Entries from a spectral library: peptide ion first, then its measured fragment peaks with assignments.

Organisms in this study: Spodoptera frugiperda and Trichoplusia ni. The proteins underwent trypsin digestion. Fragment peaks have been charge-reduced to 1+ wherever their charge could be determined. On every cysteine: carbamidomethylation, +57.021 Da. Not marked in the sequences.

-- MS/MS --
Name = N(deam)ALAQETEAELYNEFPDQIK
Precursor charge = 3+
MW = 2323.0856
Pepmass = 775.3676
M/Z,INTENSITY,Ion
120.081,12,imm F
136.076,49,imm Y
147.113,7,y1+
155.081,4,
159.077,7,a2+
173.093,14,EA-CO internal
175.119,7,
178.211,6,
179.049,7,
201.087,54,EA internal
213.087,4,PD internal
230.113,3,
232.141,4,
244.093,10,NE internal
245.128,4,FP internal
249.160,3,
278.114,4,YN internal
300.156,25,b3+
300.671,4,y5++
303.177,8,
329.149,4,
341.146,29,PDQ internal
371.190,3,b4+
374.214,17,
388.256,4,y3+
411.191,3,
454.229,8,PDQI internal
487.300,8,
488.214,4,NEFP internal
600.333,100,y5+
628.295,11,b6+
729.431,3,
747.406,46,y6+
760.411,13,
816.465,36,
827.470,11,
840.378,16,b8-H2O+
858.402,16,
876.446,12,y7+
887.495,12,
888.506,19,
917.506,9,
929.424,16,b9+
941.570,3,
973.465,4,y8-NH3+
974.529,17,
975.528,36,
990.490,50,y8+
1040.465,3,b10-H2O+
1058.457,35,b10+
1062.562,62,
1064.575,11,
1127.615,9,
1136.525,9,y9-NH3+
1153.555,28,y9+
1162.605,46,
1171.555,4,b11+
1214.619,8,
1220.589,3,
1249.640,62,
1251.635,17,
1266.675,13,
1349.716,11,
1519.814,4,
P(correct): 0.98

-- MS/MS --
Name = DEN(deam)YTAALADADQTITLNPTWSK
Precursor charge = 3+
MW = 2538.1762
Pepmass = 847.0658
M/Z,INTENSITY,Ion
147.113,2,y1+
157.134,7,
159.091,2,imm W
173.128,4,
185.129,13,
187.071,2,
187.144,4,
199.108,2,
212.103,2,
215.139,1,
217.082,6,a2+
218.150,4,
227.103,6,
234.145,5,y2+
244.130,2,TAA internal
245.076,4,b2+
251.102,9,
268.166,40,
286.177,25,
295.140,2,
302.098,2,DAD internal
333.178,2,
339.240,6,
340.188,2,
362.135,2,
363.119,2,
367.234,12,
420.225,5,y3+
480.245,2,
495.171,3,
600.318,2,y5-H2O+
618.325,33,y5+
624.212,2,b5+
645.810,2,
654.325,2,
654.818,13,
655.330,7,
698.332,1,
732.372,15,y6+
740.334,1,
766.295,2,b7+
828.396,2,
845.454,13,y7+
867.406,2,
879.382,3,b8+
946.501,32,y8+
948.494,4,
968.454,3,
969.445,9,
1059.582,11,y9+
1081.528,8,y20-H2O++
1090.485,13,
1160.630,5,y10+
1161.614,2,
1162.556,2,
1193.549,1,
1211.589,2,
1271.655,2,y11-NH3+
1290.636,2,
1291.619,3,
1308.631,100,
1310.617,8,
1378.725,2,
1407.681,2,
P(correct): 0.95

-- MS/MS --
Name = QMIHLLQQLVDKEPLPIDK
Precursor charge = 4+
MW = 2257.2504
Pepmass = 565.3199
M/Z,INTENSITY,Ion
129.103,19,y1-H2O+
147.114,13,y1+
167.082,7,
178.236,6,
183.149,17,PL-CO internal
184.107,3,
211.144,8,PL internal
226.118,12,
236.641,9,y4++
244.130,15,y2-H2O+
251.151,3,IH internal
262.140,35,y2+
303.166,9,b5-H2O++
326.170,15,PID internal
341.711,8,y6++
343.198,3,VDK internal
375.223,4,y3+
432.751,3,
465.229,8,
470.283,4,y8++
472.279,100,y4+
473.769,4,
487.769,12,b8-H2O++
488.265,12,b8-NH3++
492.234,17,b4-H2O+
493.222,19,b4-NH3+
510.248,7,b4+
520.283,3,
577.332,4,y10++
578.321,4,
585.357,8,y5+
605.326,4,b5-H2O+
606.309,41,b5-NH3+
623.333,4,b5+
629.360,4,y16+++
651.356,4,b11-H2O++
682.414,69,y6+
688.892,3,y12-H2O++
689.386,9,y12-NH3++
705.336,3,
719.392,37,b6-NH3+
736.424,9,b6+
762.426,3,
771.909,7,
793.446,10,y7-H2O+
795.454,4,
811.461,8,y7+
818.465,4,y14++
846.464,17,b7-H2O+
847.451,22,b7-NH3+
864.485,8,b7+
874.996,5,y15++
939.546,9,y8+
975.517,18,b8-NH3+
1054.575,9,y9+
1055.598,6,
1087.607,14,b9-H2O+
1153.648,12,y10+
1187.663,4,b10-NH3+
1266.737,13,y11+
1505.827,11,y13-NH3+
1559.834,30,b13-NH3+
2241.254,24,
2242.227,10,
P(correct): 0.99

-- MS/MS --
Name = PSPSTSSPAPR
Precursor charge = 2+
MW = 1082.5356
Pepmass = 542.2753
M/Z,INTENSITY,Ion
157.098,17,a2+
167.081,3,b2-H2O+
175.119,2,y1+
178.235,7,
184.290,2,
185.092,19,b2+
268.131,2,
272.172,29,y2+
287.245,2,
295.826,2,
329.719,2,
340.182,2,
372.000,2,
407.639,2,
415.166,2,
432.224,3,
440.263,10,y4+
513.275,7,
527.292,9,y5+
614.328,13,y6+
715.376,21,y7+
754.376,33,
802.408,34,y8+
812.398,2,
899.458,100,y9+
986.488,20,y10+
1023.429,9,
1083.461,32,
P(correct): 0.99